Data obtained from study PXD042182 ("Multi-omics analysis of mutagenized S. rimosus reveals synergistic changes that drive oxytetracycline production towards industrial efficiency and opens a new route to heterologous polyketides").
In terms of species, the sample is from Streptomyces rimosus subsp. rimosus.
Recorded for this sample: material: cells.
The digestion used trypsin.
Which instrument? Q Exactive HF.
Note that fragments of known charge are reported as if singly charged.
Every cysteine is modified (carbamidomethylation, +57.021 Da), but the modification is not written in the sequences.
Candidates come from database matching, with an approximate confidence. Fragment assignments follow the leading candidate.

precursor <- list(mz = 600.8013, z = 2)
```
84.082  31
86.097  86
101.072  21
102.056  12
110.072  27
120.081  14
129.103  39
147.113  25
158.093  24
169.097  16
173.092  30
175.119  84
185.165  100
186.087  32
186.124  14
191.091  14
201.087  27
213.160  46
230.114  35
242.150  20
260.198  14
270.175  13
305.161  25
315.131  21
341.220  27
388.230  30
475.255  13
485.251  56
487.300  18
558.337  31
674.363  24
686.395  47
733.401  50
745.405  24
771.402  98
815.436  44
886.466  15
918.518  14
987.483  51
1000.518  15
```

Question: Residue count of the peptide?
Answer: Its length is 12 residues.

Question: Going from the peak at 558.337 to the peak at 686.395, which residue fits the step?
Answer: Observed 128.058, residue mass 128.059, matched to glutamine (Q).

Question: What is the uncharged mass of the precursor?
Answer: 1199.588 Da, which is the difference m/z − 1.00728 multiplied by 2.

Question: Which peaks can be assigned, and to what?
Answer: 175.119 = y1, 686.395 = y7, 815.436 = y8, 558.337 = y6, 173.092 = a2, 388.230 = y4, 201.087 = b2, 158.093 = y1-NH3, 315.131 = b3, 101.072 = Imm-Q, 242.150 = internal AVA, 487.300 = y5, 1000.518 = y10, 102.056 = Imm-E

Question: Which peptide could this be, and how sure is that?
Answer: AENAEQAVAAAR [confident]

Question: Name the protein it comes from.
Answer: Bifunctional glutamine synthetase adenylyltransferase/adenylyl-removing enzyme (glnE, A0ABY3Z863), residues 647 to 658.

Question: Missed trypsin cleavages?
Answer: No missed sites.

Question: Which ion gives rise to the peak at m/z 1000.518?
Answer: At m/z 1000.518: y10, corresponding to the last 10 residues (NAEQAVAAAR), charge 1+.